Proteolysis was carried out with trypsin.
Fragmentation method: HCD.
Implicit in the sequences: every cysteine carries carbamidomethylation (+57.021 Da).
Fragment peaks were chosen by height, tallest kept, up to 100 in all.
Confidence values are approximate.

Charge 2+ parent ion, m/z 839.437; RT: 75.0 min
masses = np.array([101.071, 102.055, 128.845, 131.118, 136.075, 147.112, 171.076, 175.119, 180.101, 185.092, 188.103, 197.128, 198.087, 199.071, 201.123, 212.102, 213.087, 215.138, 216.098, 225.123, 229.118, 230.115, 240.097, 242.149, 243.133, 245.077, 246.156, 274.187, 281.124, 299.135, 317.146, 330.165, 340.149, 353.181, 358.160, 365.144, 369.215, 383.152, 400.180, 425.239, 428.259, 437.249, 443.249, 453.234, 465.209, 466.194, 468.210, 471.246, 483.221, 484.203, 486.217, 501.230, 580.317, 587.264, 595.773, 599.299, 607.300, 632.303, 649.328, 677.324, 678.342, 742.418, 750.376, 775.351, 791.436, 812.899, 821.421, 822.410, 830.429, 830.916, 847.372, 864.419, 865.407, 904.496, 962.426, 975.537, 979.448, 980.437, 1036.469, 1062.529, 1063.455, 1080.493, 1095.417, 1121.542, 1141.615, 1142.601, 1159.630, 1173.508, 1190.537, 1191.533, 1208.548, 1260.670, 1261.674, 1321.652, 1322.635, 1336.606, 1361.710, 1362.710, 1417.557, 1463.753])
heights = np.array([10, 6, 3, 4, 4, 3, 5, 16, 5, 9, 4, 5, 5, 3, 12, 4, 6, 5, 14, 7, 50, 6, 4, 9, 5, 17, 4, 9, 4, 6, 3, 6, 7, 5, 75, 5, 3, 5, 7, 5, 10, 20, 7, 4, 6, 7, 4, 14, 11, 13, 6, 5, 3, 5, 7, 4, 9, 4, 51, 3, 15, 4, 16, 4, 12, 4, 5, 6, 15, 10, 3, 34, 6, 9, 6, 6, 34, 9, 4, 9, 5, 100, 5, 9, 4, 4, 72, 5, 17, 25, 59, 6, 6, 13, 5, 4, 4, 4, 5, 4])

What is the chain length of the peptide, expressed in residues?
It contains 17 residues.

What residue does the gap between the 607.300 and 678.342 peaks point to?
The gap equals 71.042 and corresponds to alanine (A), which has a residue mass of 71.037.

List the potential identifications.
  QSTTTPSALIANATSSK - 0.99

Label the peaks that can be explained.
101.07 -> a1, 147.11 -> y1, 188.10 -> a2, 198.09 -> b2-H2O, 199.07 -> b2-NH3, 216.10 -> b2, 299.14 -> b3-H2O, 317.15 -> b3, 400.18 -> b4-H2O, 501.23 -> b5-H2O, 580.32 -> y12 2+, 607.30 -> y6, 678.34 -> y7, 791.44 -> y8, 830.43 -> precursor-H2O 2+, 830.92 -> precursor-NH3 2+, 904.50 -> y9, 975.54 -> y10, 1141.62 -> y12-H2O, 1142.60 -> y12-NH3, 1159.63 -> y12, 1260.67 -> y13, 1261.67 -> y13 13C, 1361.71 -> y14, 1362.71 -> y14 13C

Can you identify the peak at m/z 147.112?
m/z 147.112: y1, the last residue (K), charge 1+.

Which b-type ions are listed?
b2 and b3.